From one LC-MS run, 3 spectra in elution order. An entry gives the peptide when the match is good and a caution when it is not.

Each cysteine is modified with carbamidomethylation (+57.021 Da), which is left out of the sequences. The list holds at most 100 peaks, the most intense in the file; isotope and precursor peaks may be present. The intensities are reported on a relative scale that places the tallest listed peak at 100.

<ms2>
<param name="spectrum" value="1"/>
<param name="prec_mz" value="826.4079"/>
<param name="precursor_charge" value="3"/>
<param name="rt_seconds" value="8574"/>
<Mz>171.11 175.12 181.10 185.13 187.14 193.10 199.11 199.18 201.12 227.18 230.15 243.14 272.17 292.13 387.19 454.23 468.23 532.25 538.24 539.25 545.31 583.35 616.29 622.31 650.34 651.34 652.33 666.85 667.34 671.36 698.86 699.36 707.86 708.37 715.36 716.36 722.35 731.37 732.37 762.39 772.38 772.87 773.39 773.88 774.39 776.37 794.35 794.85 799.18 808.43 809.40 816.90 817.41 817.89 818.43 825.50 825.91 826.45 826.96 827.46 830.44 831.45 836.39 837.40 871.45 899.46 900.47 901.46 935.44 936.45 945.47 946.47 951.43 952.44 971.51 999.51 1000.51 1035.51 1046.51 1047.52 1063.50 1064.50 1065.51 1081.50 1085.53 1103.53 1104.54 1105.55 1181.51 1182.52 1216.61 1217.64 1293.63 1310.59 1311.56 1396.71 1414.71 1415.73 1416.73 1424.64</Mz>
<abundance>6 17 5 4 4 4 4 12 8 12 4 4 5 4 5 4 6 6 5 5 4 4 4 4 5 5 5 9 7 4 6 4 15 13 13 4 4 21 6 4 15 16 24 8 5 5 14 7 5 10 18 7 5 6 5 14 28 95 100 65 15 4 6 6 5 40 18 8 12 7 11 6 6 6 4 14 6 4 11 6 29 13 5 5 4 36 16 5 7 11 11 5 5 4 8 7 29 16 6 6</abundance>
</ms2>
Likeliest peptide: GRM[Oxidation]PSAVGYQPTLGTDVGELQER, 90% or GRMP[Oxidation]SAVGYQPTLGTDVGELQER, 5%
PTMs: oxidation on M3 | Observed mass: 2476.202 Da
Annotation (top candidate):
mz,ion
171.11,AV internal
175.12,y1
181.10,PT-H2O internal
199.11,PT internal
243.14,EL internal
292.13,YQ internal
468.23,b9 2+
532.25,b10 2+
545.31,y4
616.29,b6
622.31,b12-H2O 2+
650.34,y12-H2O 2+
698.86,y13-H2O 2+
699.36,y13-H2O 2+ isotope
707.86,y13 2+
708.37,y13 2+ isotope
715.36,b7
716.36,b7 isotope
731.37,y6
732.37,y6 isotope
772.38,b8
830.44,y7
831.45,y7 isotope
935.44,b9
945.47,y8
946.47,y8 isotope
999.51,b10-CH4SO
1000.51,b10-CH4SO isotope
1035.51,a10
1046.51,y9
1047.52,y9 isotope
1063.50,b10
1064.50,b10 isotope
1065.51,b10 2nd isotope
1085.53,y10-H2O
1103.53,y10
1104.54,y10 isotope
1105.55,y10 2nd isotope
1216.61,y11
1396.71,y13-H2O
1414.71,y13
1415.73,y13 isotope
1416.73,y13 2nd isotope

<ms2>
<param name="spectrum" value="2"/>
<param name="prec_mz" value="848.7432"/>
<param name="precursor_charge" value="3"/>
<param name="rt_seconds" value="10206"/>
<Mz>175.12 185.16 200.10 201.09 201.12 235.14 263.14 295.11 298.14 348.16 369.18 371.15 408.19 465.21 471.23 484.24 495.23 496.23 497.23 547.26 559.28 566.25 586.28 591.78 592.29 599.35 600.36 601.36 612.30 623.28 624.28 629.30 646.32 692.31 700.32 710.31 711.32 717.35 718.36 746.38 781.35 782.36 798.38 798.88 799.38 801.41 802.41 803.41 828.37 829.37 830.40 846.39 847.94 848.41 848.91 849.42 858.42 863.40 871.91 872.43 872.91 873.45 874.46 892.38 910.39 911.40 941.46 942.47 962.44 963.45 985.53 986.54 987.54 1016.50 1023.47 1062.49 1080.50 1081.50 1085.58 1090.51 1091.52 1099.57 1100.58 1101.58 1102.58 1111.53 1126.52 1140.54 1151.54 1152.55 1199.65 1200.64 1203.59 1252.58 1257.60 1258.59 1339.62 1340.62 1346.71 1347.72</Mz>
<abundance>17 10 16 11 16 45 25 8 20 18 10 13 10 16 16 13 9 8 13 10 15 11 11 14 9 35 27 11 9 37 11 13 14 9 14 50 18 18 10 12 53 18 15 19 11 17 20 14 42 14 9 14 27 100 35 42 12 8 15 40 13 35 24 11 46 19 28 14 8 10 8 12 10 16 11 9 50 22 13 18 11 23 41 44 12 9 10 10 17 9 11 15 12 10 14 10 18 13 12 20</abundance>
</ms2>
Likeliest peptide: VYPAADLSEQ[Deamidated]ISTAGKEASGTGNM[Oxidation]K picked at isotope +2, 90%
PTMs: deamidation on Q10 and oxidation on M24 | Observed mass: 2543.208 Da (M+2 peak)
Annotation:
mz,ion
235.14,a2
263.14,b2
408.19,y3
465.21,y4
559.28,y6-CH4SO
566.25,y5
623.28,y6
624.28,y6 isotope
646.32,y7-CH4SO
692.31,y7-H2O
710.31,y7
711.32,y7 isotope
717.35,y8-CH4SO
781.35,y8
782.36,y8 isotope
798.88,y16 2+
799.38,y16 2+ isotope
846.39,y9-CH4SO
863.40,y17 2+
872.43,b17-H2O 2+
892.38,y9-H2O
910.39,y9
911.40,y9 isotope
963.45,y19 2+
1140.54,y23 2+
1257.60,b12-H2O
1258.59,b12-H2O isotope

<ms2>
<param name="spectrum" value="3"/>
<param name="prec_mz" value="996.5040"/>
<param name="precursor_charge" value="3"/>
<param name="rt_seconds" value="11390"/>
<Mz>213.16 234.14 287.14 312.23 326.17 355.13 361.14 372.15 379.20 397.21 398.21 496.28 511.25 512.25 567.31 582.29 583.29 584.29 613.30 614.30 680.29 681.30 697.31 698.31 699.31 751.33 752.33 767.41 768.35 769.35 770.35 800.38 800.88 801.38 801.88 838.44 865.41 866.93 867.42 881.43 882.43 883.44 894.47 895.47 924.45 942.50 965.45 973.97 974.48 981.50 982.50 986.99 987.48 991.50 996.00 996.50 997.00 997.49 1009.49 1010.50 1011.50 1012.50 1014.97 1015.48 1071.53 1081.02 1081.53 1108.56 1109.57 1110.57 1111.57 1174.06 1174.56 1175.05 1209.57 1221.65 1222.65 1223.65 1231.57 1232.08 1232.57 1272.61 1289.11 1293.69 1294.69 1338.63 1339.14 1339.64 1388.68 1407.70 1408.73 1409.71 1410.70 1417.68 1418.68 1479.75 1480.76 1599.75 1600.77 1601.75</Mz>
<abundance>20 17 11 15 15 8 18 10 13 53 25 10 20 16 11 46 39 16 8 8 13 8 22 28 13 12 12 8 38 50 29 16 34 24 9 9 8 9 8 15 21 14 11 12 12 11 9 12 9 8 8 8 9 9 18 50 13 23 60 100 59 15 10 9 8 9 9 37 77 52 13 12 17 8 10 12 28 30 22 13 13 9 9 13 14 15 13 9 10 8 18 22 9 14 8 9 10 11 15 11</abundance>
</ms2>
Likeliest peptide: LVVTLDGEDVVDCEPVIGYLHR[Methyl]GM[Oxidation]E[Methyl]K, 30%
Observed mass: 2986.490 Da
Annotation:
mz,ion
213.16,b2
312.23,b3
866.93,y14 2+
924.45,y15 2+
965.45,y16-NH3 2+
973.97,y16 2+
974.48,y16 2+ isotope
996.50,parent 3+
1081.02,y18 2+
1081.53,y18 2+ isotope
1174.06,y20 2+
1174.56,y20 2+ isotope
1175.05,y20 2+ 2nd isotope
1231.57,y21 2+
1232.08,y21 2+ isotope
1338.63,y23 2+
1339.14,y23 2+ isotope
1339.64,y23 2+ 2nd isotope

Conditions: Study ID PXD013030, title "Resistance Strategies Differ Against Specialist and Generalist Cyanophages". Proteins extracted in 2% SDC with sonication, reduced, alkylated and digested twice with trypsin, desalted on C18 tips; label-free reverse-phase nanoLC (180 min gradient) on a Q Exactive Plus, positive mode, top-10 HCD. Experimental condition: organism: Synechococcus; treatment: cyanophage infection. Protein cleavage by trypsin. Acquired with HCD fragmentation.